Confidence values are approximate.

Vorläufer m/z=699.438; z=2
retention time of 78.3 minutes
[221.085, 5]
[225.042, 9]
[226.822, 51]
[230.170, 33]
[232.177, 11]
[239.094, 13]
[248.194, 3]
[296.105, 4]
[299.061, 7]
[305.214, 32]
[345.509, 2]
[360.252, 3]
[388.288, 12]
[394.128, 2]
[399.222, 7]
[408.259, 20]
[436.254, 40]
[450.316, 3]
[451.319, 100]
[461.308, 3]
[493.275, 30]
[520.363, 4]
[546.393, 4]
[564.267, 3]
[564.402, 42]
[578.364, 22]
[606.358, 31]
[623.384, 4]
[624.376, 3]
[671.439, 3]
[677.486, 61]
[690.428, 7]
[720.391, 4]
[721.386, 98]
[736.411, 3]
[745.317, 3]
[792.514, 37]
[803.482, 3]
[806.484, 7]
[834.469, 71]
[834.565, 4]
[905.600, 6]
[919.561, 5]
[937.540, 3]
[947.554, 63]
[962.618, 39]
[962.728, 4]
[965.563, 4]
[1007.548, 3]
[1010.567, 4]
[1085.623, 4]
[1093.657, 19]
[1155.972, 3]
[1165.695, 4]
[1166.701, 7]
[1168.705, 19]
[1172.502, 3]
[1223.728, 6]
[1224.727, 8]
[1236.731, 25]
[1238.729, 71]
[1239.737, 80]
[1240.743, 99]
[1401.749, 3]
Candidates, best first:
1) (+304.21)-MGIDLIK(+304.21) (99%)
Modified residues: a TMTpro tag on the N-terminus and a TMTpro tag on K7 | Elemental formula: C51[13C]14H114N10[15N]4O16S | Explained intensity: 56% | Bond coverage: 6 of 6 | Source protein: Uncharacterized protein (Bd1327, Q6MND1) | Organism: Bdellovibrio bacteriovorus | Neutral mass: 1396.861 Da | Residues the ladder does not order: none
Peak assignments: 305.214 cleaved tag; 399.222 int GIDL; 408.259 a1+; 436.254 b1+; 451.319 y1+; 493.275 b2+; 546.393 y2-H2O+; 564.402 y2+; 578.364 a3+; 606.358 b3+; 677.486 y3+; 690.428 precursor-H2O++; 721.386 b4+; 792.514 y4+; 834.469 b5+; 905.600 y5+; 919.561 a6+; 947.554 b6+; 962.618 y6+

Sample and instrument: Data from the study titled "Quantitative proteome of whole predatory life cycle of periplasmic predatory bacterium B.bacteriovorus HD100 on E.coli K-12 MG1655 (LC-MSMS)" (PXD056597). The sample was obtained from Bdellovibrio bacteriovorus HD100. The sample: strain: HD100 and K-12 MG1655; material: cell pellet; genotype: wild type; medium: Ca/HEPES buffer. enzyme=trypsin. Data were collected on Orbitrap Fusion Lumos.